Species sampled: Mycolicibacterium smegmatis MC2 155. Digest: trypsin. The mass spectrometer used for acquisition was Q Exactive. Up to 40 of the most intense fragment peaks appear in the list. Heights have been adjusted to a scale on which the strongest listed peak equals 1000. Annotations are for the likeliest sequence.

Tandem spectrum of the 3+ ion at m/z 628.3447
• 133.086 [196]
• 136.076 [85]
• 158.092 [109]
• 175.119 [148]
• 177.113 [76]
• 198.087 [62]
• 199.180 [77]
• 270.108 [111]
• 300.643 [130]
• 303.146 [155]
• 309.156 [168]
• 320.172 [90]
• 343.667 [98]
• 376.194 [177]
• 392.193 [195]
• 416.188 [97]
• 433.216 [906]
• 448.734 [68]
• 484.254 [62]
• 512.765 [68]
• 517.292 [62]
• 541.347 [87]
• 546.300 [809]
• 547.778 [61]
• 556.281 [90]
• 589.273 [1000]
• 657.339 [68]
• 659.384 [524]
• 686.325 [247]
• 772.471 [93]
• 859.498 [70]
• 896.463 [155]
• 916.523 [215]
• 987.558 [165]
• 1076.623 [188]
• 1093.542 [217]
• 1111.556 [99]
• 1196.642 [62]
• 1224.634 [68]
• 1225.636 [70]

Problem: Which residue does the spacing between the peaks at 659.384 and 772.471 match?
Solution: Delta = 113.087; match: leucine or isoleucine (L/I) (residue mass 113.084).

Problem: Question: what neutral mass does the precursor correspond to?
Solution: The expression (m/z − 1.00728) × 3 evaluates to 1882.012 Da.

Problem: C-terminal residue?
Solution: R, arginine.

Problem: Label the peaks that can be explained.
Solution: 175.119 y1, 376.194 y4, 433.216 y5, 546.300 y6, 659.384 y7, 772.471 y8, 859.498 y9, 916.523 y10, 987.558 y11, 320.172 b2, 589.273 b5, 686.325 b6, 343.667 b6^2+, 392.193 b7^2+, 896.463 b8, 448.734 b8^2+, 484.254 b9^2+, 512.765 b10^2+, 1111.556 b11, 556.281 b11^2+, 1224.634 b12, 158.092 y1-NH3, 416.188 y5-NH3, 303.146 b2-NH3, 1093.542 b11-H2O, 1196.642 a12, 270.108 internal-PGD, 136.076 immonium Y, 1225.636 b12 isotope

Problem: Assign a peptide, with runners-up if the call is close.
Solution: YRPGDPPLAGSLLIGGSGR (confident)

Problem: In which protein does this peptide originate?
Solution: 3-oxoacyl-acyl-carrier protein reductase FabG4 (fabG4, I7G1P3), residues 33 to 51.

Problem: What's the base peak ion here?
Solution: It is b5 at m/z 589.273: the first 5 residues (YRPGD), charge 1+.

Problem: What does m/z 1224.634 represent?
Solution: The m/z 1224.634 peak is b12, meaning the first 12 residues (YRPGDPPLAGSL), charge 1+.